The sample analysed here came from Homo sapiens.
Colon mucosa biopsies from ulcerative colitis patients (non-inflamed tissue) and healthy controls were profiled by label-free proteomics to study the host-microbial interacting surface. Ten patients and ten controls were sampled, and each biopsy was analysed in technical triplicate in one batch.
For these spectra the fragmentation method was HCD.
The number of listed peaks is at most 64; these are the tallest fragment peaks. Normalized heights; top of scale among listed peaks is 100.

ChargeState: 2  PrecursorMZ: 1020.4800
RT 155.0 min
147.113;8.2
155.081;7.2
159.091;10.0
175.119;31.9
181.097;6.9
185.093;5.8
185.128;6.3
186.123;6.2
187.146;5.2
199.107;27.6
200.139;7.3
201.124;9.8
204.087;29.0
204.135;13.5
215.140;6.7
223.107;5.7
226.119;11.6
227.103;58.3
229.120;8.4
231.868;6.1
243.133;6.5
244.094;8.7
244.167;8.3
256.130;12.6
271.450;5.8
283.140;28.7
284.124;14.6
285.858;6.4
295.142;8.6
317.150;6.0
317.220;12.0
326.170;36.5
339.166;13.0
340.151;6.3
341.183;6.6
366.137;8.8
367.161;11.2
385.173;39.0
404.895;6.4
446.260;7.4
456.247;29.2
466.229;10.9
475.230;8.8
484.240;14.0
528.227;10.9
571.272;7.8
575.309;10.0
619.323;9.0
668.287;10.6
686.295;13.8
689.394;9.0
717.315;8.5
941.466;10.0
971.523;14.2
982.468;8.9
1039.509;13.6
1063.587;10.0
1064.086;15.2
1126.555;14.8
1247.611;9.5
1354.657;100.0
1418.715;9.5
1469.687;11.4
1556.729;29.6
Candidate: TGPEVSDPMSSTYIEELGK, 0.98
Molecular formula: C87H138N20O34S
Error: +2.4 ppm
Matched intensity: 46%
Neutral mass: 2038.945 Da
Labelled peaks: 147.113 (y1); 186.123 (y2-H2O); 204.135 (y2); 256.130 (b3); 284.124 (int(GPE)); 317.220 (y3); 326.170 (int(PEV)); 367.161 (b4-H2O); 385.173 (b4); 446.260 (y4); 456.247 (a5); 466.229 (b5-H2O); 484.240 (b5); 528.227 (int(PEVSD)); 571.272 (b6); 575.309 (y5); 668.287 (b7-H2O); 686.295 (b7); 1126.555 (y10); 1354.657 (y12); 1469.687 (y13); 1556.729 (y14)